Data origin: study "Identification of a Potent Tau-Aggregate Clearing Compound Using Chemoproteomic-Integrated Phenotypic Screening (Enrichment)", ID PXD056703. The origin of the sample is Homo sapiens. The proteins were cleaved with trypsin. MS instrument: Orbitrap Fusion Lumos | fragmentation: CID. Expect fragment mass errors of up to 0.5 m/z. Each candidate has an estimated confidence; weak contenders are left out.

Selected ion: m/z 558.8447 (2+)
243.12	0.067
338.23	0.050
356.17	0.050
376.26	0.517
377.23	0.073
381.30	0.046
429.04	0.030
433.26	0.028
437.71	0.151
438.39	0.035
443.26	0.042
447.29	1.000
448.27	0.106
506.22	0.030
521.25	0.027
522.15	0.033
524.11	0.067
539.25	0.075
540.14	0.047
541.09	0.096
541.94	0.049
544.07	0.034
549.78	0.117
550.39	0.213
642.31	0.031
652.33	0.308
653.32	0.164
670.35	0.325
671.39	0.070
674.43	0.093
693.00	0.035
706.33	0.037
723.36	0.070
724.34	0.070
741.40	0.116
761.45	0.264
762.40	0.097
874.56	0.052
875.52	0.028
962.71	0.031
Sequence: EIISNLAK[+229.1629]
Confidence: 0.99
Monoisotopic mass: 1115.6753 Da
Intensity explained: 79%
Cleavages seen: 5 of 7
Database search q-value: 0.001
Protein match: Splicing factor 3B subunit 1 (SF3B1, O75533)
Precursor neutral mass: 1115.675 Da
Order not shown by the fragments: E1-I2, N5-L6
Assignments: y1 +K[+229.1629] 376.26, y2 +A 447.29, y4 +NL 674.43, y5 +S 761.45, y5++ 381.30, y6 +I 874.56, y6++ 437.71, b2 +EI 243.12, b3 +I 356.17, b4 +S 443.26, b6 +NL 670.35, b7 +A 741.40, b3-H2O 338.23, b5-H2O 539.25, b6-H2O 652.33, b7-H2O 723.36, b7-NH3 724.34, precursor-H2O++ 549.78, y1 isotope 377.23, y2 isotope 448.27, b6 isotope 671.39, y5 isotope 762.40, y6 isotope 875.52